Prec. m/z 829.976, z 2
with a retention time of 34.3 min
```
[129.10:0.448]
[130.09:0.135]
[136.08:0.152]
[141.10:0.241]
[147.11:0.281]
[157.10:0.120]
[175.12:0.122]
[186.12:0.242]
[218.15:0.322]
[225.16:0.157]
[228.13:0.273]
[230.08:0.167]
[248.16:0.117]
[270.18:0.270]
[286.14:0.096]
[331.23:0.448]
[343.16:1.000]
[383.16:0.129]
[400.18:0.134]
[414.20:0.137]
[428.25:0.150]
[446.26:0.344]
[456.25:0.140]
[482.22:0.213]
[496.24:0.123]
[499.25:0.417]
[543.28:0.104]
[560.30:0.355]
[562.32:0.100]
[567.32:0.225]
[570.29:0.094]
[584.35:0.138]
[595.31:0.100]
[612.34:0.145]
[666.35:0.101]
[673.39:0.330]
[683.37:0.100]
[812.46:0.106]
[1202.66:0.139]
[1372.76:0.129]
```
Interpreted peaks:
  147.11 y1 +K
  248.16 y2 +T
  562.32 y6
  1202.66 y12
  1372.76 y14 +AV
  129.10 y1-H2O
  130.09 y1-NH3
  612.34 b12-H2O++
Sequence: K(+57.02)TAVGQTIQIGSGITK
How sure: 0.25
Runners-up: (+57.02)-KTAVGQTIQIGSGITK, 0.05; something unlisted, 0.70
Precursor neutral mass: 1657.937 Da

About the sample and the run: Sample organism: Escherichia coli. The peptides come from proteins digested with trypsin. The instrument was Q Exactive, and the fragmentation method was HCD.